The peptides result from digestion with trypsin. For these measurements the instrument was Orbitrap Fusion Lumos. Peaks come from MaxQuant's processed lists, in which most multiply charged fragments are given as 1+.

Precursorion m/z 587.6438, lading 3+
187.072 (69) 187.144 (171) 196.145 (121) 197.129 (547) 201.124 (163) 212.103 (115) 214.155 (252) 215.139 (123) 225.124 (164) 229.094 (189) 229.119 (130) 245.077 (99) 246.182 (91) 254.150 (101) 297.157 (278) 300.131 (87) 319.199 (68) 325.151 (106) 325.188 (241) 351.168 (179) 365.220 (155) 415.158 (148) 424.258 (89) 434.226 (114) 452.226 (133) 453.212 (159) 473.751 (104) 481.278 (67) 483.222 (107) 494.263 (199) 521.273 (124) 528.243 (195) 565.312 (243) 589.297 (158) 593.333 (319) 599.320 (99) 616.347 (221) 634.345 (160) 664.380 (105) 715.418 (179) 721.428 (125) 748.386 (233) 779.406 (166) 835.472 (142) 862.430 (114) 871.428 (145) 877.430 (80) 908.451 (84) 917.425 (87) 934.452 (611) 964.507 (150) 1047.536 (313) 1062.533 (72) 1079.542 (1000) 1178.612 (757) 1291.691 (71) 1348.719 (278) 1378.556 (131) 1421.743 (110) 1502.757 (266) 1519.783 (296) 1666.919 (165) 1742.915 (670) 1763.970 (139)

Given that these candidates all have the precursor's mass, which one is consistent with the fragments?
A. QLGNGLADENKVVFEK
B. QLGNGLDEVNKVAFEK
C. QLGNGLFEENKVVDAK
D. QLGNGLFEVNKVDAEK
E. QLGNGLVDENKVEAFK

The peptide is QLGNGLVDENKVEAFK (E). b and y ion matches: 4 for A, 9 for B, 4 for C, 4 for D and 12 for E.

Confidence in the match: confident
Peak annotations:
201.12  int. VE-28
214.16  a2
225.12  b2-17
229.09  int. GNG
229.12  int. VE
245.08  int. DE
365.22  y3
452.23  b5-18
453.21  b5-17
473.75  y8-18^2
494.26  y4
565.31  b6-18
593.33  y5
634.35  b12^2
664.38  b7-18
721.43  y6
779.41  b8-18
835.47  y7
908.45  b9-18
964.51  y8
1079.54  y9
1178.61  y10
1291.69  y11
1348.72  y12
1502.76  y14-17
1519.78  y14